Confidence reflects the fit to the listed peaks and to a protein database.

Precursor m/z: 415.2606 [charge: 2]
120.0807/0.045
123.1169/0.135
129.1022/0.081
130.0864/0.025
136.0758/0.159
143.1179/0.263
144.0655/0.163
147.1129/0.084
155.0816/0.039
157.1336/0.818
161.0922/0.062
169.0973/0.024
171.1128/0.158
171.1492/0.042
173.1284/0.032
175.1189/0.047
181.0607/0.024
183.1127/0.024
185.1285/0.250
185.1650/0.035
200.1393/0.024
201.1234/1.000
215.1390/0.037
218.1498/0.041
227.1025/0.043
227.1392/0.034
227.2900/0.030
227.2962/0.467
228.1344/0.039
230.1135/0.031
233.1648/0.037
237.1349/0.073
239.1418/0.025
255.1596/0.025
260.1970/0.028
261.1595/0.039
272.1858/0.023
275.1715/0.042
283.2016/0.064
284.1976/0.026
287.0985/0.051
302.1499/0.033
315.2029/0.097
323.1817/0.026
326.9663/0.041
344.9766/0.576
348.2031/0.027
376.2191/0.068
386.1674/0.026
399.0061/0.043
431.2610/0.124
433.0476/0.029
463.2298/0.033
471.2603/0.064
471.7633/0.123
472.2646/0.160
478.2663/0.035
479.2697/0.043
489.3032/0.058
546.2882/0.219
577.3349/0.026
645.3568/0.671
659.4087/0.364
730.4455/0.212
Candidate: VAGLLTQK [confident]
Mods: none
Calculated mass: 828.5069 Da
Intensity explained: 18%
Backbone bonds with an ion: 7 of 7
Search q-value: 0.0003
Protein match: Cation-independent mannose-6-phosphate receptor (IGF2R, P11717)
Position in protein: 1294-1301
Organism: Homo sapiens
Observed mass: 828.507 Da
Stretches of unproven order: none
Peak annotations:
- 129.1022: y1-H2O
- 130.0864: y1-NH3
- 143.1179: a2
- 147.1129: y1
- 171.1128: b2
- 200.1393: a3
- 228.1344: b3
- 275.1715: y2
- 376.2191: y3
- 489.3032: y4
- 659.4087: y6
- 730.4455: y7
Apparently also in the isolation window: AIVDGNLK (2+), giving b2 185.1285, y2 260.1970, b3 284.1976, y4 431.2610, y5 546.2882, y6 645.3568

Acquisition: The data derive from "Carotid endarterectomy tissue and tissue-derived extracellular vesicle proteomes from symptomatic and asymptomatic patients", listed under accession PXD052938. Derived from Homo sapiens. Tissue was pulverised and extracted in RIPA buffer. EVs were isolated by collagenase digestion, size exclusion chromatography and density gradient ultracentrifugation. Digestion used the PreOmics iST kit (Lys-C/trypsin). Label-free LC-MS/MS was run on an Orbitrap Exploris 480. The protease here was trypsin. MS instrument: Orbitrap Exploris 480 | fragmentation: HCD.